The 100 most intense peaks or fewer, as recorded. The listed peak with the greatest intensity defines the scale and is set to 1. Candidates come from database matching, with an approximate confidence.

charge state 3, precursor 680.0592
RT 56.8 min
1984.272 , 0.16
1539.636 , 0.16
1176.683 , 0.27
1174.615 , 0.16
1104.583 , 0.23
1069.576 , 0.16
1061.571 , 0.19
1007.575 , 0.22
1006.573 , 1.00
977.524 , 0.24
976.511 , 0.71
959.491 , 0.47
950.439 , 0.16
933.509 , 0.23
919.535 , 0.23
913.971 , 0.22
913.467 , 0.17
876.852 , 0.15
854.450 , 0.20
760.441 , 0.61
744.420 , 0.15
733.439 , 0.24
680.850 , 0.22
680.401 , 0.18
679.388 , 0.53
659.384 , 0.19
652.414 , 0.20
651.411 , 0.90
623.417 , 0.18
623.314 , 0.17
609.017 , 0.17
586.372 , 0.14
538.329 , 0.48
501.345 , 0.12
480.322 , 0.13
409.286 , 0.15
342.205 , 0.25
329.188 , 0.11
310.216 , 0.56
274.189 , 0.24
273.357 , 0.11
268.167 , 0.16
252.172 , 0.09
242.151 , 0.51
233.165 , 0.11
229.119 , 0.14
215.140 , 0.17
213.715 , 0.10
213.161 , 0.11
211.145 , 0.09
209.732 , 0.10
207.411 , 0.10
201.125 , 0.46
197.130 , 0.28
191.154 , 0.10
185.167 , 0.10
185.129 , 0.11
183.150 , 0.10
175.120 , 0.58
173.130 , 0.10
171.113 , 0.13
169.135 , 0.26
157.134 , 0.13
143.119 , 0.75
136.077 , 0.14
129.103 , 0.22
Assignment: GLPVLVELLQSETDK(carb)VVR - 0.80
Neutral mass: 2037.156 Da
Peak labels:
a2	143.119
b2	171.113
y1	175.120
b3	268.167
y2	274.189
internal LPV	310.216
internal LVE	342.205
internal PVLV	409.286
b5	480.322
internal PVLVE	538.329
internal PVLVEL	651.411
internal PVLVEL M+1	652.414
y5	659.384
y6	760.441
y8-NH3	959.491
y8	976.511
y9	1104.583

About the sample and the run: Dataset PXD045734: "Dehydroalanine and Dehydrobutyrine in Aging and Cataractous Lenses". The sample is from Homo sapiens. The study quantifies dehydroalanine and dehydrobutyrine modifications on human lens proteins as a function of donor age and age-related nuclear cataract. Lenses from donors of different age groups, with or without cataract, were dissected into regions and fractionated by solubility before label-free proteomics. Sample details: material: lens fiber cells; extract: urea-insoluble fraction. Digest: trypsin. Instrument: Q Exactive; fragmentation: HCD.